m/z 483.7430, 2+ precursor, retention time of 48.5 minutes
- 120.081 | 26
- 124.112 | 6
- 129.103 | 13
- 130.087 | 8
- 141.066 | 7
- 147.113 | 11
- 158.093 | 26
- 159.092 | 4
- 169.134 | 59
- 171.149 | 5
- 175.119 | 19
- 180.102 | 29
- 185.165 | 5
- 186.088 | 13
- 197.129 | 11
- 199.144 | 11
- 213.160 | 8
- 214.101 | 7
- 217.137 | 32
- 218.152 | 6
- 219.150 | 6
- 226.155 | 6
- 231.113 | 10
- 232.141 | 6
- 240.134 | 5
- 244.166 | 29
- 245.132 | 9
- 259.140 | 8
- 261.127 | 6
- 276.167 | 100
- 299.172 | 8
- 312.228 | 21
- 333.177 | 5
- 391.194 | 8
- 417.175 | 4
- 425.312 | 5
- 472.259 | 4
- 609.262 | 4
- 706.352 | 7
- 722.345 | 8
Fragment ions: {"175.12": "y1", "276.17": "y2", "391.19": "y3", "609.26": "y4", "722.35": "y5", "245.13": "b2", "158.09": "y1-NH3", "259.14": "y2-NH3", "217.14": "a2", "159.09": "imm(W)"}
Top candidate: LMIW[Dioxidation]DTR 0.90
Modifications: dioxidation on W4; Elemental formula: C42H67N11O13S; Monoisotopic mass: 965.4641 Da; Intensity explained: 39%; Neutral mass: 965.471 Da; Residues the ladder does not order: L1-M2

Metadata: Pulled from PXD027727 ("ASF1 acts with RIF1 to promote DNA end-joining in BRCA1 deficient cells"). The biological source of the sample is Homo sapiens. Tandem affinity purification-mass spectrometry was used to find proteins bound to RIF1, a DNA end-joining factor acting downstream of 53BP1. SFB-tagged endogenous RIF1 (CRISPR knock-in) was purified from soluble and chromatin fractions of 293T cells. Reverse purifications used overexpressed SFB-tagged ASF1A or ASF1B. Experimental condition: strain: HEK293T; material: cells; genotype: overexpression of SFB-tagged ASF1B; treatment: bait: SFB-ASF1B; extract: tandem affinity purification. Proteolytic enzyme: trypsin. Peptides were fragmented with HCD and the spectra were recorded on Q Exactive HF.